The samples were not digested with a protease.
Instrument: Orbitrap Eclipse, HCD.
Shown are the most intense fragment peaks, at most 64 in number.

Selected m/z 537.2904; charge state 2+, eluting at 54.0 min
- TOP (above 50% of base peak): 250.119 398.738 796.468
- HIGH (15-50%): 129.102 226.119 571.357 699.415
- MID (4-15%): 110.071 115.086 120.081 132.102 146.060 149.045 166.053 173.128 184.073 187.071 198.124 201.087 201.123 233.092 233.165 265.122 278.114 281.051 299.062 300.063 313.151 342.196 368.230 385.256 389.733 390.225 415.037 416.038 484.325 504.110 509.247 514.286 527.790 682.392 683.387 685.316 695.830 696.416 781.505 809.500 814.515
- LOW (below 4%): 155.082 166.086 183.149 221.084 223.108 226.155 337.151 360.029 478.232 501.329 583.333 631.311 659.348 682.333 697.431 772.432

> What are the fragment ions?
132.102	y1 +L
385.256	y3 +PR
484.325	y4 +V
571.357	y5 +S
699.415	y6 +Q
796.468	y7 +P
398.738	y7^2+
278.114	b2 +NY
368.230	y3-17
682.392	y6-17
389.733	y7-18^2+
390.225	y7-17^2+
250.119	a2
198.124	int. PQ-28
226.119	int. PQ
313.151	int. PQS

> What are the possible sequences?
NYPQSVPRL, 0.99

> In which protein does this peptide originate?
Unconventional myosin-Ic (MYO1C, O00159), residues 887 to 895.